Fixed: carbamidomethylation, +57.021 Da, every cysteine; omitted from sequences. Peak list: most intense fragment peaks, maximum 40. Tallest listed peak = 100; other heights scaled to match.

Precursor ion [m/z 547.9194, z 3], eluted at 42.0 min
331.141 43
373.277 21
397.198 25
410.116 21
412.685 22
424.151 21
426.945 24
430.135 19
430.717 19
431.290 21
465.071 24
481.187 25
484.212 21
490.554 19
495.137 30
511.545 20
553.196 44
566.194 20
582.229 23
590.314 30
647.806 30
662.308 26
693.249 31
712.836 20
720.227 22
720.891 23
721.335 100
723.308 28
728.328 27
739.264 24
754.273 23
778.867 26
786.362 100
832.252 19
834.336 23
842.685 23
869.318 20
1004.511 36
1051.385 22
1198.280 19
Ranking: {"AEEGNHDWICGILK": 0.60}
Interpreted peaks: y3 = 373.277, y8 = 1004.511, y12++ = 721.335, y12-NH3++ = 712.836

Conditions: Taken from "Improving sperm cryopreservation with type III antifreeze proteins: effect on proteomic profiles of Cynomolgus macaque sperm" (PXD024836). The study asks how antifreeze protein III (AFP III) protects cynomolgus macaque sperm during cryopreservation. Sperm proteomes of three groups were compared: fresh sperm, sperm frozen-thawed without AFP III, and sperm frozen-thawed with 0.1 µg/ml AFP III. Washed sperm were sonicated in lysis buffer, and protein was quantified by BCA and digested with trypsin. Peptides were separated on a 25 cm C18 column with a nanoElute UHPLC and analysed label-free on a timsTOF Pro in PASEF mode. Experimental condition: organism: Macaca fascicularis; material: sperm. Digestion protease: trypsin. The experiment used timsTOF Pro as its mass spectrometer.